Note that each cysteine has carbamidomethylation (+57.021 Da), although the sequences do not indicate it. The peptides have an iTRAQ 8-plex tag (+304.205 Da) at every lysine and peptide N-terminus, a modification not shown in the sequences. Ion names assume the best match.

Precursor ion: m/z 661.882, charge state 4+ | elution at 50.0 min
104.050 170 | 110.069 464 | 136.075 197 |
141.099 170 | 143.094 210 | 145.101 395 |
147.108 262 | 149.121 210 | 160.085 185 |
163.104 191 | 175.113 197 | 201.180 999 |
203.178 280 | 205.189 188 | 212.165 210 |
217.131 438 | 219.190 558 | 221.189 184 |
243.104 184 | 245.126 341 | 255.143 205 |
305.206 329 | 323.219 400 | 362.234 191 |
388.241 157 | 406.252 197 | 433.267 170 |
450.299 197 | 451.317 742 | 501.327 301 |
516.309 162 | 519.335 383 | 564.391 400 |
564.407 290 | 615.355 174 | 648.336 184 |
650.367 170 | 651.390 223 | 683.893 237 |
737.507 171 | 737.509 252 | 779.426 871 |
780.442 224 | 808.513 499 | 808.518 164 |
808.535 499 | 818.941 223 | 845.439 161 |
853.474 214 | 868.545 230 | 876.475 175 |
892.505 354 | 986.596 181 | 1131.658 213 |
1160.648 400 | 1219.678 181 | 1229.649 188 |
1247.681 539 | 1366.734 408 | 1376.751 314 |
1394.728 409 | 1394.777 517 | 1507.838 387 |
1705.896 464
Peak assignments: 451.317 = y1, 1247.681 = b5, 1705.896 = b9-H2O, 1160.648 = b4, 1507.838 = b7, 1376.751 = b6-H2O, 564.407 = y2, 737.509 = b1, 868.545 = b2, 818.941 = b8^2+, 136.075 = Y immonium, 104.050 = M immonium, 808.518 = y4, 516.309 = b3^2+
Candidates:
#1 KMYESFIESLPFLK (99%)
Protein match: cAMP-dependent protein kinase type II-beta regulatory subunit (Prkar2b, P31324); Taxon: Mus musculus; Observed mass: 2643.499 Da

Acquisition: Material from Mus musculus was analysed. Conditions of this sample: material: cultured fibroblast cells; time: 24 h treatment; medium: DMEM with 10% fetal bovine serum; mixed in run: normal NIH-3T3 and Ras-transformed NIH-3T3 cells treated with vehicle (DMSO), geldanamycin, PU-H71 or pochoxime A. Protein cleavage by trypsin. Acquisition instrument: TripleTOF 5600.